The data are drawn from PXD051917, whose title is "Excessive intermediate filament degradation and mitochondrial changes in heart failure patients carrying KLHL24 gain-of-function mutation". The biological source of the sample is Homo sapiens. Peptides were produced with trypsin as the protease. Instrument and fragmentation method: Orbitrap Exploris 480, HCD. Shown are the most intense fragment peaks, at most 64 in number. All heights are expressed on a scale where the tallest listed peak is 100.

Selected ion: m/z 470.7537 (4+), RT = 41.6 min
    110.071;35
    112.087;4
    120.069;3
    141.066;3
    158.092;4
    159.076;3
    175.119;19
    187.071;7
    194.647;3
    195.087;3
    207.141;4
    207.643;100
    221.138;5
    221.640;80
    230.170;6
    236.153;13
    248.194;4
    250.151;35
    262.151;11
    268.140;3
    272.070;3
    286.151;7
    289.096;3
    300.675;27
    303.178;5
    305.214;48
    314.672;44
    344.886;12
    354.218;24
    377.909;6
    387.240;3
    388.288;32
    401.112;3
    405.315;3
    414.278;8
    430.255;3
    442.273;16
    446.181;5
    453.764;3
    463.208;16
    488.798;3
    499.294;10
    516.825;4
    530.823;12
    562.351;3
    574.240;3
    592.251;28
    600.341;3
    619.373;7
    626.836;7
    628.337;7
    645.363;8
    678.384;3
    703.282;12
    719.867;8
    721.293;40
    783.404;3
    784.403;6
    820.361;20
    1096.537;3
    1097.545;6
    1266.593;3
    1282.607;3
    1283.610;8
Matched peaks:
175.12 y(1) +R
303.18 y(2) +Q
463.21 y(3) +C(+57.02)
592.25 y(4) +E
721.29 y(5) +E
820.36 y(6) +V
626.84 y(7)(2+) +K(+304.21)
719.87 y(9)(2+) +GE
442.27 b(1) +(+304.21)-H
221.64 b(1)(2+)
499.29 b(2) +G
250.15 b(2)(2+)
628.34 b(3) +E
314.67 b(3)(2+)
530.82 b(4)(2+) +K(+304.21)
354.22 b(4)(3+)
387.24 b(5)(3+) +V
430.26 b(6)(3+) +E
158.09 y(1)-17
286.15 y(2)-17
446.18 y(3)-17
574.24 y(4)-18
703.28 y(5)-18
414.28 a(1)
600.34 a(3)
159.08 int. GE-28
187.07 int. GE
289.10 int. C(+57.02)Q
562.35 int. EK(+304.21)
619.37 int. GEK(+304.21)
110.07 immonium H
112.09 immonium R-17
305.21 intact tag
Best hit: (+304.21)-HGEK(+304.21)VEEC(+57.02)QR
Estimated probability: 99%
Not ruled out: -
Mods: a TMTpro tag on the N-terminus, a TMTpro tag on K4 and carbamidomethylation on C8
Mass error: -0.5 ppm
Matched intensity: 64%
Bond coverage: 9 of 9
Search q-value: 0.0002
Protein match: Plectin (PLEC, Q15149)
Position in protein: 1398-1407
Taxon: Homo sapiens
Measured neutral mass: 1878.986 Da
Residues whose order the peaks leave open: none